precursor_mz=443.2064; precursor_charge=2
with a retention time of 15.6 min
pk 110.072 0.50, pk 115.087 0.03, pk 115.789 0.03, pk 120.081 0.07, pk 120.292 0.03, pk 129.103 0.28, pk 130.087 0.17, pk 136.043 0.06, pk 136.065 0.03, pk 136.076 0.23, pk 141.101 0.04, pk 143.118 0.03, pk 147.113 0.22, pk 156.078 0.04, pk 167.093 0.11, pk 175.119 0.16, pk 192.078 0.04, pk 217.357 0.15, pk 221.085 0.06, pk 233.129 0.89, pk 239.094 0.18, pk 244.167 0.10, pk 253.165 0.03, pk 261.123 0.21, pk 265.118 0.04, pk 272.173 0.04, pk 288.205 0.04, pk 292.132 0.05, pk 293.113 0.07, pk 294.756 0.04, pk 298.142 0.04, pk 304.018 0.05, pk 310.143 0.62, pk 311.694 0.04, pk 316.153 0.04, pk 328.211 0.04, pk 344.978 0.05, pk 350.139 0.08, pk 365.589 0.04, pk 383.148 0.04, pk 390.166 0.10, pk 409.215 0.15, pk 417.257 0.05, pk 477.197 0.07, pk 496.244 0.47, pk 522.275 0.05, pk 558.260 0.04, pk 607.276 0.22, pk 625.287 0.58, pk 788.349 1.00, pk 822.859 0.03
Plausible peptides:
1) M[+15.9949]LESVM[+31.9898]K - 90%
Mods: oxidation on M1 and dioxidation on M6
Molecular formula: C35H64N8O14S2
Calculated mass: 884.3983 Da
Error: -0.1 ppm
From protein: 3-hydroxy-3-methylglutaryl-CoA lyase, cytoplasmic (HMGCLL1, Q8TB92)
Residues: 262-268
Organism: Homo sapiens
Precursor neutral mass: 884.398 Da
Order taken from the database: M1-L2
Fragment annotation:
  129.103 y1-18
  130.087 y1-17
  147.113 y1
  233.129 a2
  261.123 b2
  292.132 y2-18
  293.113 y2-17
  298.142 int ESV-18
  310.143 y2
  316.153 int ESV
  350.139 int SVM[+31.9898]
  390.166 b3
  409.215 y3
  477.197 b4
  496.244 y4
  558.260 b5-18
  607.276 y5-18
  625.287 y5

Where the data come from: Organism(s): Homo sapiens. The digesting enzyme was trypsin. MS2 spectra: HCD, acquired on Q Exactive.